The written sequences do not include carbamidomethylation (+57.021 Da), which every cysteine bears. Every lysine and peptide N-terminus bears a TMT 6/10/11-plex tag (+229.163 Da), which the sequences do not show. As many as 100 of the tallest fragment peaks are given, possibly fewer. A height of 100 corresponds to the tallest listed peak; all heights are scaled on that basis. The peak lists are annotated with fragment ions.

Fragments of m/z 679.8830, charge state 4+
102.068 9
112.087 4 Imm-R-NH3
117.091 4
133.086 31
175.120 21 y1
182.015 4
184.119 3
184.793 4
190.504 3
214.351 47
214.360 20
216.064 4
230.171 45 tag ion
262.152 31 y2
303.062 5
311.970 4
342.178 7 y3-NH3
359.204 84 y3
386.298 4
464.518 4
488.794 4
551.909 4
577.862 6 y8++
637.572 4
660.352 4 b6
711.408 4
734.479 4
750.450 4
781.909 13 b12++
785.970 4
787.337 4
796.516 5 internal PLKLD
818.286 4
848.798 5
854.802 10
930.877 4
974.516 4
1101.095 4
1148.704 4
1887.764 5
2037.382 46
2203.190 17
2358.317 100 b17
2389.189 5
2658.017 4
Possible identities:
1. GASSAGEASEKEPLKLDPSR (0.90)
Error: +0.6 ppm
Matched intensity: 53%
Bond coverage: 5 of 19
Species: Homo sapiens
Order taken from the database: G1-G6, E7-E12, P13-D17

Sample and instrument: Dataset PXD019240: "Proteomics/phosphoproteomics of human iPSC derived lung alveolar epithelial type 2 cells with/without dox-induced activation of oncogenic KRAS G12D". The sample material stems from Homo sapiens. The proteins were cleaved with trypsin. Instrument for these spectra: Q Exactive HF-X. Fragments with a clear isotope pattern were recalculated as singly charged ions.